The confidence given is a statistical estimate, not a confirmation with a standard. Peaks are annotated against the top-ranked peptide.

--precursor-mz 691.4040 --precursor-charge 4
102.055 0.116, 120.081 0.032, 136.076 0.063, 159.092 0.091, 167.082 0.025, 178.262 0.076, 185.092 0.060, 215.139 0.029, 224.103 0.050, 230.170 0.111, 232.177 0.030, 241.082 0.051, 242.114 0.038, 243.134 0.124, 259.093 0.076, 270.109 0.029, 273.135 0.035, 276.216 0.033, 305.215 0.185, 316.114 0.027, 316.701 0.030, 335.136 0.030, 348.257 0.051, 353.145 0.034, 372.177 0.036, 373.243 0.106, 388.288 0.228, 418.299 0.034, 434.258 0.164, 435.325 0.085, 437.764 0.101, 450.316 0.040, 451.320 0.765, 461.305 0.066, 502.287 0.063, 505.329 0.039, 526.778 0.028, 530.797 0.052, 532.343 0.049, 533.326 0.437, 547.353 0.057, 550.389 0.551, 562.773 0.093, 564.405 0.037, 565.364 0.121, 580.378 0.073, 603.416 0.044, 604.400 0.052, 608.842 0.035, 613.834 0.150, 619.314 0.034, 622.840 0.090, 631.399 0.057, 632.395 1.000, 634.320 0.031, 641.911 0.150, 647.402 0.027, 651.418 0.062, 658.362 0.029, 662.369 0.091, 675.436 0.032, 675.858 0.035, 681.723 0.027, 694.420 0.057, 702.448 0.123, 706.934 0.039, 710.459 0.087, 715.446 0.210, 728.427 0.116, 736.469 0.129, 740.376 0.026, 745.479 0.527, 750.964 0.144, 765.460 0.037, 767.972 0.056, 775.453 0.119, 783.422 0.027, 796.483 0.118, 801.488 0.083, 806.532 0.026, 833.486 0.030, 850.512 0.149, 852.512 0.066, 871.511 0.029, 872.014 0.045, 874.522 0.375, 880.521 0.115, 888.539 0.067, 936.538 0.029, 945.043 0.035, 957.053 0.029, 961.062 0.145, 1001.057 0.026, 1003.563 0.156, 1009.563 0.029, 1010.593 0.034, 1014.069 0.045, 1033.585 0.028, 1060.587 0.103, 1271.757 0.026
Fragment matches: b(3) (632.395), y(1) (451.320), y(2) (550.389), b(4) (745.479), b(2) (533.326), b(5) (874.522), y(6)++ (715.446), whole tag (305.215), b(1) (434.258), b(6) (1003.563), y(5)++ (641.911), y(4) (850.512), y(7)++ (750.964), y(3) (736.469), int(LE) (243.134), imm(E) (102.055), y(10)++ (880.521), b(7) (1060.587), imm(W) (159.092), y(8)++ (801.488), int(EE) (259.093), int(FK[+304.2071]) (580.378), int(AFK[+304.2071]) (651.418), int(FK[+304.2071]N) (694.420), int(K[+304.2071]N) (547.353), a(3) (604.400), int(EE-H2O) (241.082), b(13)++ (1014.069), y(10)-NH3++ (872.014), a(2) (505.329), y(6)-NH3++ (706.934), int(AFK[+304.2071]N) (765.460), int(LEE) (372.177), y(11)++ (945.043), imm(F) (120.081), y(4)-NH3 (833.486), y(11)-NH3++ (936.538), b(12)++ (957.053), int(LE-CO) (215.139), y(12)++ (1009.563), y(10)-H2O++ (871.511), int(EEG) (316.114), y(12)-NH3++ (1001.057)
Candidate sequences:
* [+304.2071]-EVVLEEGTTAFK[+304.2071]NWVK[+304.2071] (confident, 99%)
PTMs: a TMTpro tag on the N-terminus, a TMTpro tag on K12 and a TMTpro tag on K16
Mass error: +1.2 ppm
Share of listed intensity explained: 65%
Bonds covered: 15 of 15
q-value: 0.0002
From protein: Platelet glycoprotein 4 (Cd36, Q08857)
Protein positions: 41-56
Precursor neutral mass: 2761.587 Da
Residues whose order the peaks leave open: none

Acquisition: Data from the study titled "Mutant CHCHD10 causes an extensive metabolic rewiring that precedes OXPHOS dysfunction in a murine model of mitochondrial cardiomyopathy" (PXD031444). The sample derives from Mus musculus. Recorded for this sample: material: heart. Protease used: trypsin. The peptide ions were fragmented by HCD; the mass spectrometer was Orbitrap Fusion Lumos.